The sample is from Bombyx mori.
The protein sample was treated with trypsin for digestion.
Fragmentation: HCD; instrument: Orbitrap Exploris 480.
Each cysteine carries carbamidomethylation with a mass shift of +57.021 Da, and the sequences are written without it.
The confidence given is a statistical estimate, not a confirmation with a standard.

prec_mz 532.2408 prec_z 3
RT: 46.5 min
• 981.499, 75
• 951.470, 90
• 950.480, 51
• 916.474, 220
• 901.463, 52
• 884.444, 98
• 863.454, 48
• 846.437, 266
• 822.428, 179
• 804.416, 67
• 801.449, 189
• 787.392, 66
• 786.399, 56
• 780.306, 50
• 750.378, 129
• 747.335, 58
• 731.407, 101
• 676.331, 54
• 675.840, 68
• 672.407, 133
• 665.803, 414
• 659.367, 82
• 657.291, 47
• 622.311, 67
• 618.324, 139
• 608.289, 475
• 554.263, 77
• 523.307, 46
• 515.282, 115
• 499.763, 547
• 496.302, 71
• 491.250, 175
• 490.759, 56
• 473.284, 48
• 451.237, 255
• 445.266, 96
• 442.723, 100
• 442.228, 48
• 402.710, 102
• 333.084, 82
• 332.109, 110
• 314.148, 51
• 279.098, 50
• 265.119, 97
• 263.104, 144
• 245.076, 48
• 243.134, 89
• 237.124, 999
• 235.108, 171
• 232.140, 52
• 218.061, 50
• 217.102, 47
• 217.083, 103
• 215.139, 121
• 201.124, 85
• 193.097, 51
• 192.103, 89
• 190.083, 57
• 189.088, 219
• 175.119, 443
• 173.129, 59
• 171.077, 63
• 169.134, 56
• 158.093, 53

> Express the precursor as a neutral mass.
From (m/z − 1.00728) × 3 we get 1593.701 Da.

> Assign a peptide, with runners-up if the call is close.
#1 TYDGCPPPFDNRR - confident, 99%

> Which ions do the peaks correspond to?
158.093 is y1-NH3 | 175.119 is y1 | 218.061 is internal-GC | 235.108 is internal-FD-CO | 237.124 is a2 | 263.104 is internal-FD | 265.119 is b2 | 279.098 is internal-YD | 333.084 is internal-DGC | 402.710 is y6(2+) | 442.228 is y7-H2O(2+) | 442.723 is y7-NH3(2+) | 445.266 is y3 | 451.237 is y7(2+) | 490.759 is y8-H2O(2+) | 491.250 is y8-NH3(2+) | 499.763 is y8(2+) | 554.263 is internal-PPPFD | 608.289 is y10(2+) | 657.291 is y11-NH3(2+) | 665.803 is y11(2+) | 747.335 is y12(2+) | 786.399 is y6-H2O | 787.392 is y6-NH3 | 804.416 is y6 | 884.444 is y7-NH3 | 901.463 is y7 | 981.499 is y8-NH3

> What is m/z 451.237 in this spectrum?
The signal at m/z 451.237 is annotated y7(2+): the last 7 residues (PPFDNRR), charge 2+.

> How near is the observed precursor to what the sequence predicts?
The m/z should be 532.2404 in theory, so the error is +0.7 ppm.